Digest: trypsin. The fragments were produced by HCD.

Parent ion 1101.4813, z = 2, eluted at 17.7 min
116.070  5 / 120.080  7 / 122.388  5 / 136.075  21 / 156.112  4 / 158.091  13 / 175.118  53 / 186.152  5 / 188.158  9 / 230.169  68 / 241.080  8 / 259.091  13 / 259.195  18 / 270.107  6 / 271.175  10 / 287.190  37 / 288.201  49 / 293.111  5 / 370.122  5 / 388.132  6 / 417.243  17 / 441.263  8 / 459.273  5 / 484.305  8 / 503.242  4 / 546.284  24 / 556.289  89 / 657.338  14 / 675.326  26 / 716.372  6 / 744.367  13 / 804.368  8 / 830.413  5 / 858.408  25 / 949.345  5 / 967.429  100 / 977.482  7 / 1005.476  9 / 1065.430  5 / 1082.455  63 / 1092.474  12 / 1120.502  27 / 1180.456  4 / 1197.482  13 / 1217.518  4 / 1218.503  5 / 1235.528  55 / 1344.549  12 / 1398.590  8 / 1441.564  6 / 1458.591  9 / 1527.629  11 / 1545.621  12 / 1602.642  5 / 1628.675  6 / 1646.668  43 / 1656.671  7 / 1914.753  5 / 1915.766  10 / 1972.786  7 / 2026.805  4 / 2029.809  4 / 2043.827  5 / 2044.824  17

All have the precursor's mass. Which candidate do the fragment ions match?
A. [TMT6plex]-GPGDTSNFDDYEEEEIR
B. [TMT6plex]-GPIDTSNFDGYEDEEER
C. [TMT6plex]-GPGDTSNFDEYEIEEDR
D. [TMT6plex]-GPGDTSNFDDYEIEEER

A - [TMT6plex]-GPGDTSNFDDYEEEEIR. Matching b and y ions: 27 for A, 3 for B, 16 for C and 22 for D.

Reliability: 99%
Peak identities: 967.43 = y7 | 556.29 = b4 | 230.17 = tag ion | 1082.46 = y8 | 1235.53 = b10 | 175.12 = y1 | 288.20 = y2 | 1646.67 = y13 | 287.19 = b1 | 1120.50 = b9 | 675.33 = y5 | 858.41 = b7 | 546.28 = y4 | 136.08 = imm Y | 259.20 = a1 | 417.24 = y3 | 657.34 = b5 | 1197.48 = y9 | 259.09 = int EE | 158.09 = y1-NH3 | 744.37 = b6 | 1344.55 = y10 | 1545.62 = y12 | 1092.47 = p-H2O(2+) | 1527.63 = b12 | 271.18 = y2-NH3 | 1915.77 = y16 | 1005.48 = b8 | 1458.59 = y11 | 804.37 = y6 | 441.26 = b3 | 241.08 = int EE-H2O | 1398.59 = b11 | 977.48 = a8 | 120.08 = imm F | 1656.67 = b13 | 270.11 = int PGD | 388.13 = int EEE | 1628.68 = a13 | 1441.56 = y11-NH3 | 716.37 = a6 | 830.41 = a7 | 1065.43 = y8-NH3 | 370.12 = int EEE-H2O | 1218.50 = b10-NH3 | 293.11 = int YE | 1914.75 = b15 | 1180.46 = y9-NH3 | 1217.52 = b10-H2O